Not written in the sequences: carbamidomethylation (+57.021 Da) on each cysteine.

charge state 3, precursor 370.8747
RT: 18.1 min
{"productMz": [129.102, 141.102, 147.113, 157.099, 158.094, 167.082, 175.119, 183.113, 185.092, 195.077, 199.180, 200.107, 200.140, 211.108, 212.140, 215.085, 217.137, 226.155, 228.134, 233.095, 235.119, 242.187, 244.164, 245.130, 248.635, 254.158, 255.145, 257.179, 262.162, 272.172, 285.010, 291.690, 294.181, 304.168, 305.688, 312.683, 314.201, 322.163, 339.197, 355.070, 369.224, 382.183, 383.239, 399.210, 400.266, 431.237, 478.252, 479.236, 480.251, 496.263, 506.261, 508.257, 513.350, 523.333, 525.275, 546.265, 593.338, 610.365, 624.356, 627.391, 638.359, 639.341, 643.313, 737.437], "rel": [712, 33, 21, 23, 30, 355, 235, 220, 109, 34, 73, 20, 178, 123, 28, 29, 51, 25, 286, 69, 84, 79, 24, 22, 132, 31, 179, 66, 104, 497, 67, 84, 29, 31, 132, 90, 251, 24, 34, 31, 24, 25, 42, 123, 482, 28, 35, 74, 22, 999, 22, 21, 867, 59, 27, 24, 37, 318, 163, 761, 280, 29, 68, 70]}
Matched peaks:
175.119	y1
399.210	y3
200.107	y3 2+
496.263	y4
248.635	y4 2+
624.356	y5
312.683	y5 2+
737.437	y6
369.224	y6 2+
158.094	y1-NH3
382.183	y3-NH3
478.252	y4-H2O
479.236	y4-NH3
304.168	y5-NH3 2+
233.095	a2
Interpretation: EMLLKPHSR (0.99)
Theoretical neutral mass: 1109.6015 Da
Share of listed intensity explained: 23%
Bonds covered: 5 of 8
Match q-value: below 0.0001
Organism: Mus musculus
Stretches of unproven order: E1-L3, H7-S8

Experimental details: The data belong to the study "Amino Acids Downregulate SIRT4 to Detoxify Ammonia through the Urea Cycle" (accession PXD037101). Sample: Mus musculus. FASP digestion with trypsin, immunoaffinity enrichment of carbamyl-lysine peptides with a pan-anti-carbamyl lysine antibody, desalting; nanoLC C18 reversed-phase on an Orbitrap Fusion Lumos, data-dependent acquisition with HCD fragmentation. Sample conditions: material: liver; extract: carbamyl-lysine peptide immunoenrichment. Proteins were proteolysed with trypsin. The instrument in this experiment was Orbitrap Fusion Lumos; ions were fragmented by HCD.